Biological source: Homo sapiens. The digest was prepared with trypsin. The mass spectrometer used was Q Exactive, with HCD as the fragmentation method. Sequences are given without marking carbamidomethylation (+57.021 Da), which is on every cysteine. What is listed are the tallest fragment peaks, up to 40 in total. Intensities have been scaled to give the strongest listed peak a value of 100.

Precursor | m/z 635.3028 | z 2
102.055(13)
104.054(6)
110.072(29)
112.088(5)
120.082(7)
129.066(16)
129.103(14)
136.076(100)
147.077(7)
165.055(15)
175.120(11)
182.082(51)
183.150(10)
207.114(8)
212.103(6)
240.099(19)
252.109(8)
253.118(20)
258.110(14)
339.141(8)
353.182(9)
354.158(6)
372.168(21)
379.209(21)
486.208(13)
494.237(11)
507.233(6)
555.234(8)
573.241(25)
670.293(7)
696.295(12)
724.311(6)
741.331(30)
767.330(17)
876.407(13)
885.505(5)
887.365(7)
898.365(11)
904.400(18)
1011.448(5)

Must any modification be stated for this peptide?
No, there is none to report.

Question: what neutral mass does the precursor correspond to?
1268.591 Da, where the mass equals 2 times (m/z − 1.00728).

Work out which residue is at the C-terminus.
Tyrosine, i.e. Y.

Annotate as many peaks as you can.
y1 at 182.082; y2 at 253.118; b3 at 372.168; b4 at 486.208; b5 at 573.241; b6 at 670.293; b7 at 741.331; b8 at 904.400; b3-H2O at 354.158; b5-H2O at 555.234; b7-NH3 at 724.311; b8-NH3 at 887.365; a2 at 207.114; internal HN at 252.109; internal HNS at 339.141; imm(H) at 110.072; imm(Y) at 136.076

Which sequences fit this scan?
AYHNSPAYLAY
Match probability: 0.99